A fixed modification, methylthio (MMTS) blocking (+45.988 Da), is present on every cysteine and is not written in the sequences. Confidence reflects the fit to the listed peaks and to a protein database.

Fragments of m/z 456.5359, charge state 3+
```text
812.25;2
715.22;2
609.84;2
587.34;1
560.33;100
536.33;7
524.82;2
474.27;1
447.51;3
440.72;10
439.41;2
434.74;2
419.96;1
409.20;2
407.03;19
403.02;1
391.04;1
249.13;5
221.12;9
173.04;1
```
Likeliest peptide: CVAEHFVNMSGK (prob. 90%)
Formula: C57H90N16O17S3
Calculated mass: 1366.5832 Da
Precursor mass error: +2.0 ppm
Cleavages seen: 4 of 11
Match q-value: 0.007
From protein: RRM domain-containing protein (BEMITA_LOCUS4505, A0A9P0A6Z4)
Order not shown by the fragments: E4-V7, N8-K12
Interpreted peaks: {"536.33": "y(5)", "524.82": "y(9)(2+)", "560.33": "y(10)(2+)", "407.03": "y(11)(3+)", "249.13": "b(2)", "715.22": "b(6)-H2O", "221.12": "a(2)"}

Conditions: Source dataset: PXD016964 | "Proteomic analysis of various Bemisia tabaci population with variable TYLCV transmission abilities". The sample material stems from Bemisia tabaci. Sample details: material: whole adult insects; medium: cotton seedlings. The proteins were cleaved with trypsin. Which instrument? LTQ Orbitrap Velos. Fragments were measured at unit resolution, so match them within 0.5 m/z.